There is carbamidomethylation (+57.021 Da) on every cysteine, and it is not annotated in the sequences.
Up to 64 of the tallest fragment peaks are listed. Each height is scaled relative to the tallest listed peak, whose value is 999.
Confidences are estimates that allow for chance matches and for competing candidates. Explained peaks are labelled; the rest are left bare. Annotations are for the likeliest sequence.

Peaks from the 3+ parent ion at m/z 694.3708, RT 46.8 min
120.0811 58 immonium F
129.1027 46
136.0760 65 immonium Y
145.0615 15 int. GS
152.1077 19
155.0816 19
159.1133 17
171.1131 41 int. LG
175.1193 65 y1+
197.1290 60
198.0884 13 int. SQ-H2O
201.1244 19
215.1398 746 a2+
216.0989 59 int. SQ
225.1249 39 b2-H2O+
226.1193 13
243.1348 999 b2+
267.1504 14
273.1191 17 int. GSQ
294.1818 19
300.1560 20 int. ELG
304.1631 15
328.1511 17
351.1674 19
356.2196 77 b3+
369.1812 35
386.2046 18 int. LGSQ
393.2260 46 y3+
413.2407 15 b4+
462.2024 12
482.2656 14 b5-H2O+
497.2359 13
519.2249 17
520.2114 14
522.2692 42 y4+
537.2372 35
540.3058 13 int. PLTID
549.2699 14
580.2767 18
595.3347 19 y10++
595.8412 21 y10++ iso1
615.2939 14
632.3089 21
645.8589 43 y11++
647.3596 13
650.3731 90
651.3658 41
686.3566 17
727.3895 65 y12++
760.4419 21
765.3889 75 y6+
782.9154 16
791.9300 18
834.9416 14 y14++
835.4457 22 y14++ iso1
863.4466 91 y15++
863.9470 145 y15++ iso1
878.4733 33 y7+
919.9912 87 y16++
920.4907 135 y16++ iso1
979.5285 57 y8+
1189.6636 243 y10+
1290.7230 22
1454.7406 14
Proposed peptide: LELGSQYTPLTIDKEAFR [firm]
Modifications: none
Formula: C94H149N23O30
Calculated mass: 2080.0841 Da
Intensity explained: 83%
Cleavages seen: 12 of 17

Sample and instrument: The sample was obtained from Homo sapiens. Precursors were fragmented using HCD.